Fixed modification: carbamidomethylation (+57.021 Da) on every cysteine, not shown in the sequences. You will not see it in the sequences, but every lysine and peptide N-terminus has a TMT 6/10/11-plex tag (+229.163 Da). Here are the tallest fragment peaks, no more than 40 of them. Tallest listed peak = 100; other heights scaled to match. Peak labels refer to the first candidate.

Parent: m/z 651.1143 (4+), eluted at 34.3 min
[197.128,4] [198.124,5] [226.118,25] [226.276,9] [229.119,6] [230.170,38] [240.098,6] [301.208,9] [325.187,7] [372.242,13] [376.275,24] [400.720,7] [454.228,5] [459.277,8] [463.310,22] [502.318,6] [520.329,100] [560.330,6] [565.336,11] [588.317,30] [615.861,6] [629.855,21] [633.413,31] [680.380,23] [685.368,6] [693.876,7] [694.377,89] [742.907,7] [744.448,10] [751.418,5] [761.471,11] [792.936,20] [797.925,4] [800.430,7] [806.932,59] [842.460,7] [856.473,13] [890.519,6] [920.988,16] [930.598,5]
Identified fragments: 376.275 y1 +K; 463.310 y2 +S; 520.329 y3 +G; 633.413 y4 +L; 761.471 y5 +Q; 890.519 y6 +E; 301.208 b1 +A; 372.242 b2 +A; 459.277 b3 +S; 588.317 b4 +E; 685.368 b5 +P; 565.336 b7(2+) +SK; 629.855 b8(2+) +E; 694.377 b9(2+) +E; 742.907 b10(2+) +P; 806.932 b11(2+) +Q; 856.473 b12(2+) +V; 920.988 b13(2+) +E; 502.318 y3-18; 744.448 y5-17; 797.925 b11-18(2+); 198.124 int(PQ-28); 226.118 int(PQ); 229.119 int(VE); 325.187 int(PQV); 454.228 int(EPQV); 800.430 int(PSKEE); 230.170 tag ion
Matches:
* AASEPSKEEPQVEQLGSK [99%]
Elemental formula: C104[13C]12H192N25[15N]3O38 | Theoretical neutral mass: 2600.4266 Da | Share of listed intensity explained: 85% | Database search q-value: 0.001 | Precursor neutral mass: 2600.428 Da | Termini: one end was not made by the enzyme

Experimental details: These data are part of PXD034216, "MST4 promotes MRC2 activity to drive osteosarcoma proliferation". Source organism: Homo sapiens. Sample details: strain: SaOS-2; material: osteosarcoma cells; tmt mix: MST4 overexpression and empty vector control, three replicates each. Proteolysis: trypsin. Acquired on Orbitrap Fusion with HCD.